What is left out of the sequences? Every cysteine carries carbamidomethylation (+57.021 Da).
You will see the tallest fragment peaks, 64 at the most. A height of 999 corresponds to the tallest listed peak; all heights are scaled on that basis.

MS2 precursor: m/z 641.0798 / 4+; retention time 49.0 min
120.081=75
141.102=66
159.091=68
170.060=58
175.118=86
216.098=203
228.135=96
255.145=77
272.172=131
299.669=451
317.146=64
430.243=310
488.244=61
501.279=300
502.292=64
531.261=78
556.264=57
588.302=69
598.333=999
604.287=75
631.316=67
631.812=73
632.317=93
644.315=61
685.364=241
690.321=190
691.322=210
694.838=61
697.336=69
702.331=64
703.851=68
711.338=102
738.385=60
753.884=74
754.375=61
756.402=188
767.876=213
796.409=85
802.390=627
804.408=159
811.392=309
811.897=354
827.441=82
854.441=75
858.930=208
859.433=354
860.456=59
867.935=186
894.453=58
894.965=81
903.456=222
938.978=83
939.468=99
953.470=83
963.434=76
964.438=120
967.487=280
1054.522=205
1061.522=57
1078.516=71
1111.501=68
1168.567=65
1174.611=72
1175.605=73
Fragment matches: 175.118 = y1 +R; 272.172 = y2 +P; 430.243 = y4 +SA; 501.279 = y5 +A; 598.333 = y6 +P; 299.669 = y6++; 685.364 = y7 +S; 756.402 = y8 +A; 827.441 = y9 +A; 216.098 = b2 +SQ; 317.146 = b3 +T; 1061.522 = b9; 531.261 = b9++; 631.316 = b11++ +LS; 711.338 = b12++ +C; 767.876 = b13++ +L; 811.392 = b14++ +S; 867.935 = b15++ +L; 903.456 = b16++ +A; 938.978 = b17++ +A; 255.145 = y2-NH3; 738.385 = y8-H2O; 702.331 = b12-H2O++; 802.390 = b14-H2O++; 858.930 = b15-H2O++; 894.453 = b16-H2O++; 854.441 = p+++; 631.812 = b11++ M+1; 632.317 = b11++ M+2; 811.897 = b14++ M+1; 859.433 = b15-H2O++ M+1
Candidates:
1. SQTPERPQHLSCLSLAASPASAPR: 0.99
Mods: only the fixed ones
Error: +3.3 ppm
Bond coverage: 15 of 23
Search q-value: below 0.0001
Neutral mass: 2560.290 Da
Order not shown by the fragments: S1-Q2, P4-H9, L10-S11, S21-A22

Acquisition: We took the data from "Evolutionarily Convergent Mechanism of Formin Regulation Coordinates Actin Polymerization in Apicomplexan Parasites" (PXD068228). Sample organism: Toxoplasma gondii ME49. Experimental condition: strain: ME49; extract: in-gel tryptic digest. The digest was prepared with trypsin. Analysis was carried out on Orbitrap Eclipse.